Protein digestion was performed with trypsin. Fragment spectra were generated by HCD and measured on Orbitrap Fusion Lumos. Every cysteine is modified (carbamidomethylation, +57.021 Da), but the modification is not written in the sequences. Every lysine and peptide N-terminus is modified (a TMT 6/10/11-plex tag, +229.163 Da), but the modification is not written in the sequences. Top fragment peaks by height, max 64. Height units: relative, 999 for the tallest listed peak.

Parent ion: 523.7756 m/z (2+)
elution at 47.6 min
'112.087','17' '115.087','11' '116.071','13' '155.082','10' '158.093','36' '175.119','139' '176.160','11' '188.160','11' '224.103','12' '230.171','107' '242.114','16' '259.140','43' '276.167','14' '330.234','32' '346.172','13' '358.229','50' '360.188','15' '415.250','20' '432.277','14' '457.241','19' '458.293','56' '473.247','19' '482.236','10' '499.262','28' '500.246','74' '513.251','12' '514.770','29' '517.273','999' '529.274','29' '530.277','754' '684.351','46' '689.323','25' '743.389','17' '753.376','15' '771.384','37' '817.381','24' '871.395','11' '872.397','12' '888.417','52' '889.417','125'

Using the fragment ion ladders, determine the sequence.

The neutral mass calculated from the precursor m/z 523.7756 and charge 2+ is 1045.537 Da.

The y ladder begins at 19.018 (water plus a proton) and is read from the C-terminus:
y1 175.119: +156.101 = R
y2 276.167: +101.048 = T
y ion 517.273: +241.106 = a gap of unknown composition
y ion 689.323: +172.050 = possibly D + G
Between the last y ion and the whole peptide (MH+): 357.22 = Q with the terminal +229.16

Series: b; read from: N-terminus; start: a proton (1.007):
b1 358.229: +357.222 = Q with the terminal +229.16
b2 415.250: +57.021 = G
b3 530.277: +115.027 = D
b5 684.351: +154.074 = possibly G + P
b6 771.384: +87.033 = S
MH+ minus water minus the last b ion: 257.15 = possibly R + T

What the steps support is QGD(154.074 Da)STR; they leave the rest open.

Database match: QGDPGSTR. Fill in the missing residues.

154.074 Da is PG, whose residues add up to 154.074.
Peptide mass: 1045.536 Da (calculated).

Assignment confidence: 99%
Assigned peaks:
  112.087 R-NH3 immonium
  155.082 int PG
  158.093 y1-NH3
  175.119 y1
  224.103 int PGS-H2O
  230.171 cleaved tag
  242.114 int PGS
  259.140 y5++
  276.167 y2
  330.234 a1
  346.172 y3-NH3
  358.229 b1
  415.250 b2
  499.262 y5-H2O
  500.246 y5-NH3
  513.251 b3-NH3
  514.770 precursor-H2O++
  517.273 y5
  530.277 b3
  684.351 b5
  689.323 y7
  743.389 a6
  753.376 b6-H2O
  771.384 b6